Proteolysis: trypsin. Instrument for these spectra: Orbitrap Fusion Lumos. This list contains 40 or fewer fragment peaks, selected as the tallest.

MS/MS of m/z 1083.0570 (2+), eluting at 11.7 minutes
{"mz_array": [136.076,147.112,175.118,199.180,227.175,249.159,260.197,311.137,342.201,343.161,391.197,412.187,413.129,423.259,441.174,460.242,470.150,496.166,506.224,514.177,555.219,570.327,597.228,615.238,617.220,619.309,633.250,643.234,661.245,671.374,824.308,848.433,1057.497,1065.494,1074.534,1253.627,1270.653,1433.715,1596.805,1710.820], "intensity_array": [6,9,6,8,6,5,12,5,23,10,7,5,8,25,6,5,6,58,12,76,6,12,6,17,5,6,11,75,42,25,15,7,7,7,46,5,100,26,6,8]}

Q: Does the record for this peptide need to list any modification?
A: Yes. What should be reported: carbamidomethylation on C13.

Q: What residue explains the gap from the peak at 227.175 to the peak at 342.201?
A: The step is 115.026; aspartate (D) has residue mass 115.027 and matches it.

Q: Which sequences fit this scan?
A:
1) IIDINYYPVPEAC[Carbamidomethyl]LSNKR (confidence 0.99)

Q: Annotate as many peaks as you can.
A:
1270.653: y11
1074.534: y9
1433.715: y12
342.201: b3
506.224: DINY internal
343.161: DIN internal
1710.820: y14
199.180: a2
848.433: y7
1057.497: y9-NH3
391.197: INY internal
227.175: b2
441.174: NYY internal
136.076: immonium Y
175.118: y1
1253.627: y11-NH3

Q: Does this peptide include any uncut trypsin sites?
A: 1, on the C-terminal side of K17.